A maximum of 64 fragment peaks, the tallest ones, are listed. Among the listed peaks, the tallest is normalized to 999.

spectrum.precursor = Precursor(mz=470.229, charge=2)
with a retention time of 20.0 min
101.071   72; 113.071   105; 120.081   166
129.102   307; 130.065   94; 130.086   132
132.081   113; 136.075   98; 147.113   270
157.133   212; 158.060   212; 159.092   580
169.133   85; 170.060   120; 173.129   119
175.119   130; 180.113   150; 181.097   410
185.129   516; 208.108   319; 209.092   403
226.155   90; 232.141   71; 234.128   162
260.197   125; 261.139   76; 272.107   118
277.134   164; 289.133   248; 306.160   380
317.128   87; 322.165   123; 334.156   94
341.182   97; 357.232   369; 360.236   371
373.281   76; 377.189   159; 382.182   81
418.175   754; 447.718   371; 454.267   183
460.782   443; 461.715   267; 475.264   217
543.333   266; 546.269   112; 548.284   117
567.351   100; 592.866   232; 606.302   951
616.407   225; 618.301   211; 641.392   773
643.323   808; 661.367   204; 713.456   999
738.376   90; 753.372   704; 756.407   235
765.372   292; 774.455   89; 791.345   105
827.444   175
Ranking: {"WFMDKGR": "99%"}
PTMs: none | Formula: C43H62N12O10S | Bonds covered: 6 of 6 | Organism: Akkermansia muciniphila | Measured neutral mass: 938.443 Da | Order not shown by the fragments: none
Assignments: 606.30 -> y5+, 753.37 -> y6+, 159.09 -> imm(W), 306.16 -> a2+, 360.24 -> y3+, 461.72 -> parent-NH3++, 475.26 -> y4+, 120.08 -> imm(F), 377.19 -> y6++, 175.12 -> y1+, 334.16 -> b2+, 232.14 -> y2+

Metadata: Taxon: Akkermansia muciniphila ATCC BAA-835. Cleavage enzyme: trypsin. The instrument in this experiment was Orbitrap Exploris 480; ions were fragmented by HCD.